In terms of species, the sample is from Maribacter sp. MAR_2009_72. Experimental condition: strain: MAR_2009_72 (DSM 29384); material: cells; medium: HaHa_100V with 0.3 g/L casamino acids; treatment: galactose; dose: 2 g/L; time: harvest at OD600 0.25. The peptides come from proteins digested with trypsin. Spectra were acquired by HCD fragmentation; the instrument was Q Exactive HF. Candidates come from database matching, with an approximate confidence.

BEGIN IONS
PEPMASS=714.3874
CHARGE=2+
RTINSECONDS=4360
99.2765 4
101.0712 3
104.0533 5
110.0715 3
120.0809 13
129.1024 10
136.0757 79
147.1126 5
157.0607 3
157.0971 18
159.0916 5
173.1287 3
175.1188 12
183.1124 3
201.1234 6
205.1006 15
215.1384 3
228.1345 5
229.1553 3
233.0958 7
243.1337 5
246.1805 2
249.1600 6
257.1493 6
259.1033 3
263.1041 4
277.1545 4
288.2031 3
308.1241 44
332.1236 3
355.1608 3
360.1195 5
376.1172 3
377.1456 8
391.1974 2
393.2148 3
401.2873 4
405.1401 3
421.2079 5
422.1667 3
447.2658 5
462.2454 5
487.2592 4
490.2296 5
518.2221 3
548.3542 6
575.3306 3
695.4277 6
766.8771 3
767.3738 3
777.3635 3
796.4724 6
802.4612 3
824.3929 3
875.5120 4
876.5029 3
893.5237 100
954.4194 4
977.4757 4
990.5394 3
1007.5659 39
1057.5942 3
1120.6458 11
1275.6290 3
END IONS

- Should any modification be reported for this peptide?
  Nope.

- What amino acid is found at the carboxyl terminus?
  Arginine, written R.

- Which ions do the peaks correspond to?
  175.1188 y1 +R, 288.2031 y2 +I, 401.2873 y3 +L, 548.3542 y4 +F, 695.4277 y5 +F, 796.4724 y6 +T, 893.5237 y7 +P, 447.2658 y7++, 1007.5659 y8 +N, 1120.6458 y9 +L, 308.1241 b3 +SGY, 421.2079 b4 +L, 875.5120 y7-H2O, 876.5029 y7-NH3, 990.5394 y8-NH3, 518.2221 b5-NH3, 393.2148 a4, 228.1345 int LN, 249.1600 int YL-CO, 277.1545 int YL, 391.1974 int YLN, 120.0809 immonium F, 136.0757 immonium Y

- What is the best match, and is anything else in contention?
  SGYLNPTFFLIR (confidence 0.99)